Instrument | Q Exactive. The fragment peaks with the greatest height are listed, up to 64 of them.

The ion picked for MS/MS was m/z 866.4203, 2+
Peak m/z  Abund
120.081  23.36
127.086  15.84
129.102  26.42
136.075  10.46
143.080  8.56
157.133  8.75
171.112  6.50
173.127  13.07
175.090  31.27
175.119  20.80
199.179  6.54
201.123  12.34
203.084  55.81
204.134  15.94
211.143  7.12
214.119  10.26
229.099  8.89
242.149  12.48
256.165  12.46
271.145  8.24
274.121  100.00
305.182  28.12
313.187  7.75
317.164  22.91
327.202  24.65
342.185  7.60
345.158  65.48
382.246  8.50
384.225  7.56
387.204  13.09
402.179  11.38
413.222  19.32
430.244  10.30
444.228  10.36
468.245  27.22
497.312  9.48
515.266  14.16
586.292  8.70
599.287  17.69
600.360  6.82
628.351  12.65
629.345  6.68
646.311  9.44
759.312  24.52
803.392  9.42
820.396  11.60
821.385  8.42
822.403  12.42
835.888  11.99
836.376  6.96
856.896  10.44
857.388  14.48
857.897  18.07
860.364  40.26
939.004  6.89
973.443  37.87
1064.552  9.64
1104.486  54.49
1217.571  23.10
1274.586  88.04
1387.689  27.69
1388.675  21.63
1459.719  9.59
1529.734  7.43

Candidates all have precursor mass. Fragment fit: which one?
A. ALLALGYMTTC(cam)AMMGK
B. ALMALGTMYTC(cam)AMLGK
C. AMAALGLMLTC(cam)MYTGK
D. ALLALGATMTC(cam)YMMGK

Best fit: C
For the b and y ions, the match counts are 1 for A, 2 for B, 17 for C and 1 for D.

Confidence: firm
Fragment annotation:
y1-H2O 129.102
Imm-Y 136.075
AA internal 143.080
LG internal 171.112
a2 175.090
b2 203.084
y2 204.134
ALG internal 242.149
AAL internal 256.165
b3 274.121
y3 305.182
AALG internal 313.187
a4 317.164
b4 345.158
MAAL internal 387.204
y4 468.245
b6 515.266
y5 599.287
a7 600.360
b7 628.351
b7 M+1 629.345
y6 759.312
precursor-NH3++ 857.897
y7 860.364
y8 973.443
y9 1104.486
y10 1217.571
y11 1274.586
y12 1387.689
y12 M+1 1388.675
y14 1529.734